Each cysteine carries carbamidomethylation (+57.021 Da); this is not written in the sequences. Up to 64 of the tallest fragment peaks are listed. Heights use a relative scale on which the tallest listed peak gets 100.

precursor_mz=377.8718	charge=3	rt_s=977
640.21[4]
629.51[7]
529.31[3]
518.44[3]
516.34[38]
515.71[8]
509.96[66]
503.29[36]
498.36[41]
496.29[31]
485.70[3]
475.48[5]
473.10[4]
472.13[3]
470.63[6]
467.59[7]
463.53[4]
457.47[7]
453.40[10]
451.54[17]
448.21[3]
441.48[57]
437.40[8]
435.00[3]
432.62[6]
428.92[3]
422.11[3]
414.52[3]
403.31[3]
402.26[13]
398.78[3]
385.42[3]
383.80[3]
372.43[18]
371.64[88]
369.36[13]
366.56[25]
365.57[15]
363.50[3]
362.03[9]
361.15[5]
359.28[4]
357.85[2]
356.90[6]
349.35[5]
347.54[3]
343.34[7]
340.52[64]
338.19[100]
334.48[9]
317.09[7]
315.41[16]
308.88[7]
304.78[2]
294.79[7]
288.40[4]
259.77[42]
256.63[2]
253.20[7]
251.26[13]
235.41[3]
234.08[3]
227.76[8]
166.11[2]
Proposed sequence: IHDHINNLR, very high, 99%
Mods: none; Molecular formula: C48H78N18O14; Theoretical neutral mass: 1130.5945 Da; Mass error: -0.8 ppm; Explained intensity: 47%; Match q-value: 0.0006; Order taken from the database: N7-R9
What each peak is: b2 (251.26) | y5²⁺ (315.41) | a3 (338.19) | y8³⁺ (340.52) | b6²⁺ (365.57) | y6²⁺ (383.80) | y3 (402.26) | y3 isotope (403.31) | y7²⁺ (441.48) | b4 (503.29) | y8²⁺ (509.96) | y4 (516.34) | y5 (629.51)

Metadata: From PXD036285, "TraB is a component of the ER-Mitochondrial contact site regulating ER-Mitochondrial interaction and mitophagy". The sample was taken from Arabidopsis thaliana. Conditions of this sample: material: cell suspension culture; strain: PSB-D. Enzyme used for proteolysis: trypsin. Spectra from LTQ Orbitrap Velos. Fragment m/z values are accurate only to about 0.5.